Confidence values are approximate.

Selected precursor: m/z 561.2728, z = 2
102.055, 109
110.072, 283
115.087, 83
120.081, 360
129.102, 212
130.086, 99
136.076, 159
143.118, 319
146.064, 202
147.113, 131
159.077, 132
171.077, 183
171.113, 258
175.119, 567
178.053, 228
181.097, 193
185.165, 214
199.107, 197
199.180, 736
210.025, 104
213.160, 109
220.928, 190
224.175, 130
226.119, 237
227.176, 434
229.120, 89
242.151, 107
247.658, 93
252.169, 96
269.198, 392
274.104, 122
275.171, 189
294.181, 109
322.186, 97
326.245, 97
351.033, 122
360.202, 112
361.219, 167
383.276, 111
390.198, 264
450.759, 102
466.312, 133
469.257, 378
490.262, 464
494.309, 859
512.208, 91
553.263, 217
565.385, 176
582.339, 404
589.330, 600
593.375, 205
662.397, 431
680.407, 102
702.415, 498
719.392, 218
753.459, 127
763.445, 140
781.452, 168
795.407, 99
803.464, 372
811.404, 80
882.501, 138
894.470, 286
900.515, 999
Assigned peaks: 175.119 [y1]; 322.186 [y2]; 469.257 [y3]; 582.339 [y4]; 719.392 [y5]; 360.202 [y5^2+]; 159.077 [b2]; 274.104 [b3]; 102.055 [E immonium]; 110.072 [H immonium]; 120.081 [F immonium]
Leading candidate: TGDEHLFFR - 99%
Mods: none
Calculated mass: 1120.5302 Da
Mass error: +0.8 ppm
Matched intensity: 18%
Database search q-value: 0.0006
Residues the ladder does not order: T1-G2

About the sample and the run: The digestion used trypsin. These spectra were measured on Orbitrap Fusion. The peak lists were processed by MaxQuant, which moves fragments of known charge to their 1+ m/z.